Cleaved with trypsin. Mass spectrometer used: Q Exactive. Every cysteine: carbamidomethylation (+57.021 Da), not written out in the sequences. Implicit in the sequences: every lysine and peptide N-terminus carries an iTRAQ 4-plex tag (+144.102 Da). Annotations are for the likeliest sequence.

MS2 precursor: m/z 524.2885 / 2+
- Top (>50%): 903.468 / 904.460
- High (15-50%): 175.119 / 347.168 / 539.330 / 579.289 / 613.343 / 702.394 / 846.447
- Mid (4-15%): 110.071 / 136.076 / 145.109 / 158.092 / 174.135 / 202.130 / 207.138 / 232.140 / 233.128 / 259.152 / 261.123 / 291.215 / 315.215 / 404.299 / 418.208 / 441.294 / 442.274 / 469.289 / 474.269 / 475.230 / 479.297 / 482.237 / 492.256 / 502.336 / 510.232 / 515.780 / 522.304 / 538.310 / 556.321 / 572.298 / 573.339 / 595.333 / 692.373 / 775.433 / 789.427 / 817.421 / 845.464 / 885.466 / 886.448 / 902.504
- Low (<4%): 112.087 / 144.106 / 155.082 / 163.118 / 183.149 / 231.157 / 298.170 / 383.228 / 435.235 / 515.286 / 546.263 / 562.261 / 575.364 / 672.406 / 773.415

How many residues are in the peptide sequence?
Residues: 9.

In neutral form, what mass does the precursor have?
1046.562 Da [(m/z − 1.00728) × 2].

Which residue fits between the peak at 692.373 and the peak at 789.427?
That is a gap of 97.054, so it matches proline (P) (residue mass 97.053).

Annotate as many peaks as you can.
* 175.119 = y_1
* 435.235 = y_3
* 492.256 = y_4
* 579.289 = y_5
* 692.373 = y_6
* 789.427 = y_7
* 846.447 = y_8
* 202.130 = b_1
* 259.152 = b_2
* 469.289 = b_4
* 556.321 = b_5
* 613.343 = b_6
* 158.092 = y_1-17
* 418.208 = y_3-17
* 475.230 = y_4-17
* 562.261 = y_5-17
* 538.310 = b_5-18
* 595.333 = b_6-18
* 174.135 = a_1
* 231.157 = a_2
* 441.294 = a_4
* 515.286 = prec-18^2
* 515.780 = prec-17^2
* 112.087 = imm. R-17
* 136.076 = imm. Y
* 145.109 = whole tag

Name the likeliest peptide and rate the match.
GGPLSGPYR, 0.99

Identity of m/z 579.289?
That peak, m/z 579.289, is y_5: the last 5 residues (SGPYR), charge 1+.

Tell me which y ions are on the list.
y1, y3, y4, y5, y6, y7 and y8.